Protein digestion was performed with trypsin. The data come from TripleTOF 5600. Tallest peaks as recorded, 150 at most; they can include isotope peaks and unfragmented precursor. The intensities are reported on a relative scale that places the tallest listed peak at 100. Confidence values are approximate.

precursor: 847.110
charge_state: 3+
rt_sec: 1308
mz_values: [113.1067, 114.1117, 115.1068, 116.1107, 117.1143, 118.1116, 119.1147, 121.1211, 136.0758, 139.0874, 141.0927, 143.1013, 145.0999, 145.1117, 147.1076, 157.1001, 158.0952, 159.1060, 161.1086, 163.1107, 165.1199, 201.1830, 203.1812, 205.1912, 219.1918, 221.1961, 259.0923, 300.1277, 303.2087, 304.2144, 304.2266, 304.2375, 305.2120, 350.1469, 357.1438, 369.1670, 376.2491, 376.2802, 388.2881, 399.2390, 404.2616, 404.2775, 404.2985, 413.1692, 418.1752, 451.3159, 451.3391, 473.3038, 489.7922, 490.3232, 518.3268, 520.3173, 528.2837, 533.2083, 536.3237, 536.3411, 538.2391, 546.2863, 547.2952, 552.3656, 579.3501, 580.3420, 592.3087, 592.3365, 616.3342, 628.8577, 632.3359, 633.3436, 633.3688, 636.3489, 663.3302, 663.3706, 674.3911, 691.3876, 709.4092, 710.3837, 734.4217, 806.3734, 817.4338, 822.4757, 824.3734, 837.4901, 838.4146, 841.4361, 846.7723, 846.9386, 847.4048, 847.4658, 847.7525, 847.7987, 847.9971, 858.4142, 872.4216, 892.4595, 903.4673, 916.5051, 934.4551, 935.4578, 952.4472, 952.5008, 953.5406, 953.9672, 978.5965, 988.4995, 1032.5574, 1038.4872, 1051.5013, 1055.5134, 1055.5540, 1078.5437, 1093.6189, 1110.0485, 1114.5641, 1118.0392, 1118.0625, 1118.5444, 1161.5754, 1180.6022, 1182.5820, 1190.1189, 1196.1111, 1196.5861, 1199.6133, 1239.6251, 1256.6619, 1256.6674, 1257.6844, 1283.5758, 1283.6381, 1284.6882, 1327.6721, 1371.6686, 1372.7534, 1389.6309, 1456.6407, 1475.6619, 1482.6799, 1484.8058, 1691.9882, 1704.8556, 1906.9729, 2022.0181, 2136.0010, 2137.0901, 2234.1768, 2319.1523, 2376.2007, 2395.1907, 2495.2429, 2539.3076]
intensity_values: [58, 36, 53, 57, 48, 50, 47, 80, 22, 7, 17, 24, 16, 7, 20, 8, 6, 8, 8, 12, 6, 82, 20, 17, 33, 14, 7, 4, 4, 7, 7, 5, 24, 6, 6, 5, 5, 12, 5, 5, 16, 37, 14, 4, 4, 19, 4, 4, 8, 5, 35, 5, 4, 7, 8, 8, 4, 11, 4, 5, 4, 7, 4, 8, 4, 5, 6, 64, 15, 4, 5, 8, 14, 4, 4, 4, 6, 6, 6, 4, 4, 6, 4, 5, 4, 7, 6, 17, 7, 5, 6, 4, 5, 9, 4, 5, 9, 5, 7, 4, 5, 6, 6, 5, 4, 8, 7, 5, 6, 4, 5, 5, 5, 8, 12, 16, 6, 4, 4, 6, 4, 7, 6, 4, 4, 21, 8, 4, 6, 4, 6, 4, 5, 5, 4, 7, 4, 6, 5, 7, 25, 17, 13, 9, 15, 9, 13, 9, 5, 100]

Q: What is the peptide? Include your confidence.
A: (itraq8)-VNN(deam)TTGYIDYDRLEEK(itraq8)
ID confidence: confident

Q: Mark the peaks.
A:
- y1, 451.3159
- y3, 709.4092
- y4, 822.4757
- y5, 978.5965
- y5(2+), 489.7922
- y6, 1093.6189
- y7, 1256.6674
- y9, 1484.8058
- y11, 1704.8556
- y12(2+), 903.4673
- y13, 1906.9729
- y13(2+), 953.9672
- y14, 2022.0181
- y15, 2136.0010
- b1, 404.2775
- b2, 518.3268
- b3, 633.3436
- b6, 892.4595
- b7, 1055.5134
- b9, 1283.6381
- y3-H2O, 691.3876
- y7-NH3, 1239.6251
- b5-H2O, 817.4338
- b7-NH3, 1038.4872
- a1, 376.2802
- a2, 490.3232
- prec-NH3(3+), 841.4361
- prec, 2539.3076
- imm. Y, 136.0758
- tag ion, 305.2120
- reporter, 113.1067
- reporter, 114.1117
- reporter, 115.1068
- reporter, 116.1107
- reporter, 117.1143
- reporter, 118.1116
- reporter, 119.1147
- reporter, 121.1211